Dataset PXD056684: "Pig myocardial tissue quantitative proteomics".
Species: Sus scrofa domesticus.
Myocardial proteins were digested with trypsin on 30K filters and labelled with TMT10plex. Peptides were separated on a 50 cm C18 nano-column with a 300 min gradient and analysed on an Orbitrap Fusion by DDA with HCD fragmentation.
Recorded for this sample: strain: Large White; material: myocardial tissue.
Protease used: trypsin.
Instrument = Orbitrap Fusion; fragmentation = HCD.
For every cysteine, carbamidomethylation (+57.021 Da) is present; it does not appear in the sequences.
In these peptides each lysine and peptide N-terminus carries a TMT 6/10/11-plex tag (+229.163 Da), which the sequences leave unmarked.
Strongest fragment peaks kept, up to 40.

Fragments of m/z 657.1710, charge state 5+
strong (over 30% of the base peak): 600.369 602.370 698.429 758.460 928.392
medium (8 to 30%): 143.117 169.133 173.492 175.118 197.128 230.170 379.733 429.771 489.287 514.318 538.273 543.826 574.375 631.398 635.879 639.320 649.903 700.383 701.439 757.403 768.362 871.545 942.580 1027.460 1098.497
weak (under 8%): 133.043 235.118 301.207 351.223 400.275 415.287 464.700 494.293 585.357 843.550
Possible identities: {"AVNAN[+0.9840]GVGKPSDTSEPVLVEARPGTK": "98%"}
Mods: deamidation on N5 | Chemical formula: C134[13C]12H244N35[15N]3O46 | Mass error: -1.5 ppm | Backbone bonds with an ion: 14 of 25 | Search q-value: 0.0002 | Precursor neutral mass: 3280.819 Da | Residues whose order the peaks leave open: V7-K9, P10-E15, A21-R22, P23-K26
Assignments: y4 (631.398) | y6(2+) (429.771) | y7(2+) (494.293) | y8(2+) (543.826) | y9(2+) (600.369) | y10(2+) (649.903) | y11(2+) (698.429) | b1 (301.207) | b2 (400.275) | b3 (514.318) | b4 (585.357) | b5 (700.383) | b6 (757.403) | b9(2+) (635.879) | whole tag (230.170)